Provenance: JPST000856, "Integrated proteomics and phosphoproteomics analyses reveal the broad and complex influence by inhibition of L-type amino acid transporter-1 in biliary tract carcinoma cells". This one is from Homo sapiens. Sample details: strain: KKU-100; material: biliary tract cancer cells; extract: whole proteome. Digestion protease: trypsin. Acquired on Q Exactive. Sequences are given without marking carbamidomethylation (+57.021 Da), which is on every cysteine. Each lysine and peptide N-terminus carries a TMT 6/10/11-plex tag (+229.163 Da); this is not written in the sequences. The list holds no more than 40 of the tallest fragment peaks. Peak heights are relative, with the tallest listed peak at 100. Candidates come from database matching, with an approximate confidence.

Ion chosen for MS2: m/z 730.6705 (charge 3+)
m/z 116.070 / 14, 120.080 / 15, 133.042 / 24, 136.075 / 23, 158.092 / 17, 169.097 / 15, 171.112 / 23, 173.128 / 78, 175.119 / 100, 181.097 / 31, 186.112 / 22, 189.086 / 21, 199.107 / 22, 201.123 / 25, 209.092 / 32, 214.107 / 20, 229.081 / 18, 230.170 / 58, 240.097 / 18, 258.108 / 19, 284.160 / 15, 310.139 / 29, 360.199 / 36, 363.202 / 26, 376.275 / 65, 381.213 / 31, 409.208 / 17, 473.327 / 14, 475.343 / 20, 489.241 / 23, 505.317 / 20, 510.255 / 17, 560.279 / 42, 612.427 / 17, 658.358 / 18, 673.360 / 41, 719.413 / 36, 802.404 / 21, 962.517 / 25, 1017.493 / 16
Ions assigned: 175.119 y1 +R, 360.199 y3 +GQ, 489.241 y4 +E, 560.279 y5 +A, 673.360 y6 +L, 802.404 y7 +E, 1017.493 y9 +SQ, 510.255 b2 +VT[+79.9663], 158.092 y1-NH3, 240.097 int. AEG-H2O, 258.108 int. AEG, 133.042 Imm-C(cam), 230.170 whole tag
Candidate peptides:
  VT[+79.9663]SVCSETSQELAEGQR	tentative
  VTS[+79.9663]VCSETSQELAEGQR	speculative
  VTSVCS[+79.9663]ETSQELAEGQR	speculative
  VTSVCSET[+79.9663]SQELAEGQR	speculative
The doubt is over which residue is modified.
From protein: PDZ and LIM domain protein 5 (PDLIM5, Q96HC4)
Protein positions: 209-225
Protein's organism: Homo sapiens
Neutral mass: 2188.990 Da